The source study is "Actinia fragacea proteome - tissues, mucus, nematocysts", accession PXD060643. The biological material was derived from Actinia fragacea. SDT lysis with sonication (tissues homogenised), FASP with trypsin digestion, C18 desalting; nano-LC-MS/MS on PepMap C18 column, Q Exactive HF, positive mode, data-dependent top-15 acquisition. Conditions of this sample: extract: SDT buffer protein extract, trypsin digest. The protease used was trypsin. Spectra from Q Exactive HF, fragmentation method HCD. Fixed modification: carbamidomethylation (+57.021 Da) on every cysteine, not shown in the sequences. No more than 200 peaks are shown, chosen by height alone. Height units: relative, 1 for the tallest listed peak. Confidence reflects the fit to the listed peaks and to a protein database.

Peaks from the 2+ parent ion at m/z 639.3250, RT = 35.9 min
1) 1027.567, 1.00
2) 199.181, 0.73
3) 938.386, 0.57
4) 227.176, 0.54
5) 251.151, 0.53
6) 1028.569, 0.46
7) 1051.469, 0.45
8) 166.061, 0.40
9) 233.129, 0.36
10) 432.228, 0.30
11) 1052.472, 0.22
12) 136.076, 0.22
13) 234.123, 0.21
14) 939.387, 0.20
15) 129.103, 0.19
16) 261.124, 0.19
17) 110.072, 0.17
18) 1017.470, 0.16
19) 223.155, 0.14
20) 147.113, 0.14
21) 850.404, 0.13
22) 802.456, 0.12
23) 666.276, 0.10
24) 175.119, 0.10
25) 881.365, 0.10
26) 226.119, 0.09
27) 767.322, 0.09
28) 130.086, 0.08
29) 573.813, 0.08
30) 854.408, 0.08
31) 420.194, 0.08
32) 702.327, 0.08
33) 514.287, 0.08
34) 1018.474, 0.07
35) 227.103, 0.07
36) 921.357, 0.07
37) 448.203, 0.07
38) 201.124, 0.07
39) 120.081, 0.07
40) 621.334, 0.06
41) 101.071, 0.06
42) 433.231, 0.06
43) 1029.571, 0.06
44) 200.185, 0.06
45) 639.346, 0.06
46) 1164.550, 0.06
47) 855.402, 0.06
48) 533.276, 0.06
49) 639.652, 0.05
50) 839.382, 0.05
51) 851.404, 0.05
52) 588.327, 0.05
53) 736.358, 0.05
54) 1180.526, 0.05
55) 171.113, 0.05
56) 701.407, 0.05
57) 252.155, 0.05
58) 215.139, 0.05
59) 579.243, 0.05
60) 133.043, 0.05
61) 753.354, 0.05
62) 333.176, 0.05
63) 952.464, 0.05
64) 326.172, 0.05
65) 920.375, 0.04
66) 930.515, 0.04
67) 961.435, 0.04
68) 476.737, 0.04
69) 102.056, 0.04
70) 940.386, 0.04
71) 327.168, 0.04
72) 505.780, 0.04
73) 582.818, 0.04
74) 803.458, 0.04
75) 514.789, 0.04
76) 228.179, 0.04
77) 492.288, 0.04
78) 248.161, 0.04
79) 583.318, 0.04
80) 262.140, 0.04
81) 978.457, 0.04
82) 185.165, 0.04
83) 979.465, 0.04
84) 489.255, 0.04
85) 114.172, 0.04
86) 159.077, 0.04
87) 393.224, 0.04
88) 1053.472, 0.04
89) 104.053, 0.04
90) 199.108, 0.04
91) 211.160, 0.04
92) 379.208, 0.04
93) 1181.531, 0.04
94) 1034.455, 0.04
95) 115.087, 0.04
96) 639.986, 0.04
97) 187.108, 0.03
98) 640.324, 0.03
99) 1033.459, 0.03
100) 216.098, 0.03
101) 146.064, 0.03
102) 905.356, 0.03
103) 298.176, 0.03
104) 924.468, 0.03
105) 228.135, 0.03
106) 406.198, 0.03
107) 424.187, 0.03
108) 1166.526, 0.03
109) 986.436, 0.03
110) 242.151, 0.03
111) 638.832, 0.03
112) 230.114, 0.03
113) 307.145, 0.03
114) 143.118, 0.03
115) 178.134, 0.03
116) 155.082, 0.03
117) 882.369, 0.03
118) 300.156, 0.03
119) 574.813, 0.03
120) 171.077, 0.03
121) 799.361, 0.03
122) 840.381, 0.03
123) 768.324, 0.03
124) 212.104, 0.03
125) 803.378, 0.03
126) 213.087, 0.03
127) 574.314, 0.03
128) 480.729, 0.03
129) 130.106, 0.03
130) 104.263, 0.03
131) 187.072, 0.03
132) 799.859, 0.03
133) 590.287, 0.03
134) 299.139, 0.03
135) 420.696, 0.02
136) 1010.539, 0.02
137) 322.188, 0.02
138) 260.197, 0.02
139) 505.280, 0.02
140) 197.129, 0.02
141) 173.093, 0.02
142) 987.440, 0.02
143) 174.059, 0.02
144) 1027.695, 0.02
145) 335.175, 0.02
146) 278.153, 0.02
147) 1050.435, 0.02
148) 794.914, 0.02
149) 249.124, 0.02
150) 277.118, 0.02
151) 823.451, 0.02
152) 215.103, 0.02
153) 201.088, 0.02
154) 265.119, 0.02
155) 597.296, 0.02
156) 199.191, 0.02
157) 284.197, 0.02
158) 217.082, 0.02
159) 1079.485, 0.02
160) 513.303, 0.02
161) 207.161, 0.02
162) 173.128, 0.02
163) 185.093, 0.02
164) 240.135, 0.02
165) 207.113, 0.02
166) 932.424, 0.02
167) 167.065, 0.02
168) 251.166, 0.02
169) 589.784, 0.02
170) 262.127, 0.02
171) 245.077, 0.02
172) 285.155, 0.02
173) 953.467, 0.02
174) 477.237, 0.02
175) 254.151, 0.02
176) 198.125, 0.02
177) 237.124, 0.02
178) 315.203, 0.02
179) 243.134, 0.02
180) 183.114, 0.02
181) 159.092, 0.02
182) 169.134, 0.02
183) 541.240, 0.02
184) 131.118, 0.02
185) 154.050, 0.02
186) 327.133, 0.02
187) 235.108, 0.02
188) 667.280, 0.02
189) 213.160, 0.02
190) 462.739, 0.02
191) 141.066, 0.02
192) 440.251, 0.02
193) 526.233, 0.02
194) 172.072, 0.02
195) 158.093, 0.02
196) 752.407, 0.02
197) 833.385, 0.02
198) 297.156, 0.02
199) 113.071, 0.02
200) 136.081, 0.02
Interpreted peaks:
147.113  y1 +K
262.140  y2 +D
333.176  y3 +A
448.203  y4 +D
579.243  y5 +M
666.276  y6 +S
767.322  y7 +T
881.365  y8 +N
938.386  y9 +G
1051.469  y10 +I
1164.550  y11 +L
227.176  b2 +IL
129.103  y1-H2O
130.086  y1-NH3
920.375  y9-H2O
921.357  y9-NH3
1033.459  y10-H2O
199.181  a2
284.197  internal-LIG
285.155  internal-IGN
104.053  Imm-M
130.106  y1-H2O isotope
200.185  a2 isotope
228.179  b2 isotope
667.280  y6 isotope
768.324  y7 isotope
882.369  y8 isotope
939.387  y9 isotope
940.386  y9 2nd isotope
1034.455  y10-H2O isotope
1052.472  y10 isotope
1053.472  y10 2nd isotope
Top candidate: ILIGNTSMDADK
Reliability: 0.99
Next best: none in contention
Modified residues: none; Elemental formula: C53H92N14O20S; Monoisotopic mass: 1276.6333 Da; Cleavages seen: 11 of 11; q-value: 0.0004; From protein: T-complex protein 1 subunit beta (LOC116289398, A0A6P8HHW9); Measured neutral mass: 1276.635 Da; Order not shown by the fragments: none